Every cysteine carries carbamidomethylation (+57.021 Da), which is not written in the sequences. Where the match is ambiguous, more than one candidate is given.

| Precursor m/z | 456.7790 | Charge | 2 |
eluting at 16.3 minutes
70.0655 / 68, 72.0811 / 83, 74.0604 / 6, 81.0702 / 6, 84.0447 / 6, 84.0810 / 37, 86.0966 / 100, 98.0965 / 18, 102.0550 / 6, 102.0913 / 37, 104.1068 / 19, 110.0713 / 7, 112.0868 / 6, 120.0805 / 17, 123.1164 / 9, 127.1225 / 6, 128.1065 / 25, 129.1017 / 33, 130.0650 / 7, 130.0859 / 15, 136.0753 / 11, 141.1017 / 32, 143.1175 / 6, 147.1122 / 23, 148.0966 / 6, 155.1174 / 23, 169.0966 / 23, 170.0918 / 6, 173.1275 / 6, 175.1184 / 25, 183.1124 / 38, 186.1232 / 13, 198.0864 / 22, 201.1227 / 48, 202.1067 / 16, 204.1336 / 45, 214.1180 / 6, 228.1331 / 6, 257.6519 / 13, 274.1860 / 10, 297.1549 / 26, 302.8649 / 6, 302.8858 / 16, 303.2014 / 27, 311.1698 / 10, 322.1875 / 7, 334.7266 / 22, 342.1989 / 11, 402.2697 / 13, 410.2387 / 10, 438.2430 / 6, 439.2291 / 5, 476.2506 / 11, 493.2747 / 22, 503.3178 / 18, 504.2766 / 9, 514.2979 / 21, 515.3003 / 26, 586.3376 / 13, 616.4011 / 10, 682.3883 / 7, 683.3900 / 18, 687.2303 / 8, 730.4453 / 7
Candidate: [Delta:H(2)C(2)]-VGNLTVVGK
Posterior probability: 85%
Runners-up: another sequence or form (15%)
Modified residues: an acetaldehyde adduct on the N-terminus | Monoisotopic mass: 911.5440 Da | Share of listed intensity explained: 47% | Bonds covered: 7 of 8 | Protein match: Aspartate aminotransferase, cytoplasmic (Got1, P05201) | Organism: Mus musculus
What each peak is: y(1) (147.1122), y(2) (204.1336), y(3) (303.2014), y(4) (402.2697), y(5) (503.3178), y(6) (616.4011), y(7) (730.4453), b(2) (183.1124), b(3) (297.1549), b(4) (410.2387), y(1)-H2O (129.1017), y(1)-NH3 (130.0859), y(2)-H2O (186.1232), b(5)-H2O (493.2747), a(1) (98.0965), a(2) (155.1174), imm. V (72.0811), imm. T (74.0604), imm. K-NH3 (84.0810), imm. L/I (86.0966)

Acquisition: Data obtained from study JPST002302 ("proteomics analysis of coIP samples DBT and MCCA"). The specimen is from Mus musculus. Sample details: genotype: wild type; treatment: IgG control pull-down. Enzymatic digestion was performed using trypsin. How were the spectra acquired? On Q Exactive, using HCD.